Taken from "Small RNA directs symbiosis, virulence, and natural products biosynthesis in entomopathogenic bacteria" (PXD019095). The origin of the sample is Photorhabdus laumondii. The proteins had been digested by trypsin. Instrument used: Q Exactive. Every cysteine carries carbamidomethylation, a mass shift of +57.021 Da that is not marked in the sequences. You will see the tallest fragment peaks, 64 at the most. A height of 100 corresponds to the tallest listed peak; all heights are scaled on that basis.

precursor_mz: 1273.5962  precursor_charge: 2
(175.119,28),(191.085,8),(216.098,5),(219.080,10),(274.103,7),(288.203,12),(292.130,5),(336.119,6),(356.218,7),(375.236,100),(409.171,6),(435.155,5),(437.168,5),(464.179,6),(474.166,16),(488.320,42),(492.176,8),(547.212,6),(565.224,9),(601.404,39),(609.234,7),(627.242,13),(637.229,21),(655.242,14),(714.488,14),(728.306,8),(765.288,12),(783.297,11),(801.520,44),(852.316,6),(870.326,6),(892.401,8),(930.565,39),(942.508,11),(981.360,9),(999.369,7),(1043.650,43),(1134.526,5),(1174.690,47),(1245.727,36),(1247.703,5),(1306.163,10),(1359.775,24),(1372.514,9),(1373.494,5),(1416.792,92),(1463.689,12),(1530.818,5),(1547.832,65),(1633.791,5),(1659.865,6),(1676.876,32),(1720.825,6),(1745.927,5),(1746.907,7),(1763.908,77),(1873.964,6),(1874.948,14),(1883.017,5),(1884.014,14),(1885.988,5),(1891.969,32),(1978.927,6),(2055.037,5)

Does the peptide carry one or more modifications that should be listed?
No modification to report.

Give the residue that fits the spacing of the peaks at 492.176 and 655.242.
Measured gap 163.066 versus residue mass 163.063: a match to tyrosine (Y).

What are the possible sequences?
- SMTDGYQSEMGNAMLESLLISLR 0.99

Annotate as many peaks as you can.
  175.119 y1
  288.203 y2
  375.236 y3
  488.320 y4
  601.404 y5
  714.488 y6
  801.520 y7
  930.565 y8
  1043.650 y9
  1174.690 y10
  1245.727 y11
  1359.775 y12
  1416.792 y13
  1547.832 y14
  1676.876 y15
  1763.908 y16
  1891.969 y17
  2055.037 y18
  219.080 b2
  435.155 b4
  492.176 b5
  655.242 b6
  783.297 b7
  870.326 b8
  999.369 b9
  1372.514 b13
  1530.818 y14-NH3
  1873.964 y17-H2O
  1874.948 y17-NH3
  474.166 b5-H2O
  637.229 b6-H2O
  765.288 b7-H2O
  852.316 b8-H2O
  981.360 b9-H2O
  191.085 a2
  292.130 a3
  464.179 a5
  627.242 a6
  216.098 QS internal
  274.103 TDG internal
  336.119 DGY internal
  437.168 TDGY internal

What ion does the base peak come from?
You are looking at y3 at m/z 375.236, which corresponds to the last 3 residues (SLR), charge 1+.